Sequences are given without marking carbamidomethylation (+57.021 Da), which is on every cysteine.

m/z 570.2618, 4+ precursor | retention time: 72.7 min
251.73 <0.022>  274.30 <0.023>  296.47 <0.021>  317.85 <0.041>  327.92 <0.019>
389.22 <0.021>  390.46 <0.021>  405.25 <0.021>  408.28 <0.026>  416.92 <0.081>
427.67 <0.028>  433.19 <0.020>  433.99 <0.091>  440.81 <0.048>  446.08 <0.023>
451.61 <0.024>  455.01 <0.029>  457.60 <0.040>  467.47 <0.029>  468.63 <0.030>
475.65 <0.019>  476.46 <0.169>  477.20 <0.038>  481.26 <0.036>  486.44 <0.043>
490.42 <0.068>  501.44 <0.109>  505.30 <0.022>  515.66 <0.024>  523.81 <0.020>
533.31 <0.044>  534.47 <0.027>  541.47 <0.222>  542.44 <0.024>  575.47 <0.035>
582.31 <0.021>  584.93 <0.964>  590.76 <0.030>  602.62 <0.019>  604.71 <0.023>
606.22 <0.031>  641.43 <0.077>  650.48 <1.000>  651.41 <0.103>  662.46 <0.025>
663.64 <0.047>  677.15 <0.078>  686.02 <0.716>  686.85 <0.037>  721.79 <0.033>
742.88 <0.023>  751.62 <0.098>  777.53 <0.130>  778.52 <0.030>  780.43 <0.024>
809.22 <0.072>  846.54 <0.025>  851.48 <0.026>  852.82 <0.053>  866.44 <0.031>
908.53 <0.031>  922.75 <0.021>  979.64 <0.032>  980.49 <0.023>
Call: AKDFLSDMAMSEVDRFMER
P(correct): 0.99
Elemental formula: C96H152N26O32S3; Calculated mass: 2277.0228 Da; Share of listed intensity explained: 64%; Backbone bonds with an ion: 7 of 18; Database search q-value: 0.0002; Order taken from the database: A1-S6, E12-R15, F16-R19
Annotation: y10 2+ (650.48), y9 2+ (584.93), y11 2+ (686.02), y8 2+ (541.47), b7 (777.53), y12 3+ (501.44), y12 2+ (751.62), y10 3+ (433.99), b8 (908.53), b7 M+1 (778.52), b6 (662.46), y4 (582.31)

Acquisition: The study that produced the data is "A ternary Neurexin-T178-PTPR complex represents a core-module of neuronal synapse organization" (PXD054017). The study's record names Mus musculus and Rattus norvegicus. Conditions of this sample: material: brain membrane fraction; treatment: affinity purification with anti-NRX1A; method: Orbitrap Elite, CID top10. enzyme=trypsin. Fragmentation = CID. Fragment masses are of low resolution, good to about 0.5 m/z.